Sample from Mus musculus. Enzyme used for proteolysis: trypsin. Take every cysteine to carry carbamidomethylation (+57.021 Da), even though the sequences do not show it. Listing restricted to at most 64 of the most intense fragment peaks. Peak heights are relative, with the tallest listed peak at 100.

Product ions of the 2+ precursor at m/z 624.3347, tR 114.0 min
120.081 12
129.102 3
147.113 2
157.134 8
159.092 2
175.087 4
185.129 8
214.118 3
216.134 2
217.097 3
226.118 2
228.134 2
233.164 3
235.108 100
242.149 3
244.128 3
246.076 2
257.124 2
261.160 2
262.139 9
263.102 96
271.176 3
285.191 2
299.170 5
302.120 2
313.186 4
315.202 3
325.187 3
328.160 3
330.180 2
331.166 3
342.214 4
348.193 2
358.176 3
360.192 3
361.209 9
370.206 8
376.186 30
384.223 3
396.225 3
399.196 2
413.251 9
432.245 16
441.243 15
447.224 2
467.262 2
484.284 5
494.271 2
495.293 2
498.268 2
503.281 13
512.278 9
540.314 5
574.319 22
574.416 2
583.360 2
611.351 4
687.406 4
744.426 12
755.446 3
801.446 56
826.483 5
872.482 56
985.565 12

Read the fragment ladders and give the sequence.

The neutral mass is 1246.655 Da for the 2+ precursor at m/z 624.3347.

y ions in order from the C-terminus, measured from water plus a proton (19.018):
y1 147.113: +128.095 = K
y2 262.139: +115.026 = possibly D
y3 361.209: +99.070 = V
y4 432.245: +71.036 = A
y5 503.281: +71.036 = A
y6 574.319: +71.038 = A
y7 687.406: +113.087 = L/I
y8 744.426: +57.020 = G
y9 801.446: +57.020 = G
y10 872.482: +71.036 = A
y11 985.565: +113.083 = L/I
Remainder from the last y ion to MH+: 262.10 = maybe D + F, or M + M; order not shown

b-ion ladder, read starting at the N-terminus, from a single proton (1.007):
b2 263.102: +262.095 = maybe D + F, or M + M; order not shown
b3 376.186: +113.084 = L/I
b4 447.224: +71.038 = A

Reading, N- to C-terminus: [gap 262.095]LAGGLAAAV[gap 115.026]K (unresolved stretches are given as masses). Mass does not tell L from I, so L stands for either.

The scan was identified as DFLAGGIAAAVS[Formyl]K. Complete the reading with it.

262.095: DF, 262.095 by calculation
115.026: S[Formyl], 115.027 by calculation
Total: 1246.656 Da calculated, 1246.655 Da from the precursor.

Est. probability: 0.90
Fragment annotation:
m/z 147.113: y(1)
m/z 262.139: y(2)
m/z 361.209: y(3)
m/z 432.245: y(4)
m/z 503.281: y(5)
m/z 574.319: y(6)
m/z 687.406: y(7)
m/z 744.426: y(8)
m/z 801.446: y(9)
m/z 872.482: y(10)
m/z 985.565: y(11)
m/z 263.102: b(2)
m/z 376.186: b(3)
m/z 447.224: b(4)
m/z 129.102: y(1)-H2O
m/z 244.128: y(2)-H2O
m/z 484.284: y(11)-H2O^2
m/z 358.176: b(3)-H2O
m/z 235.108: a(2)
m/z 348.193: a(3)
m/z 157.134: internal-LA-CO
m/z 185.129: internal-LA
m/z 214.118: internal-AAA
m/z 228.134: internal-GGI
m/z 233.164: internal-FL-CO
m/z 242.149: internal-LAG
m/z 261.160: internal-FL
m/z 299.170: internal-LAGG
m/z 313.186: internal-GIAA
m/z 120.081: imm F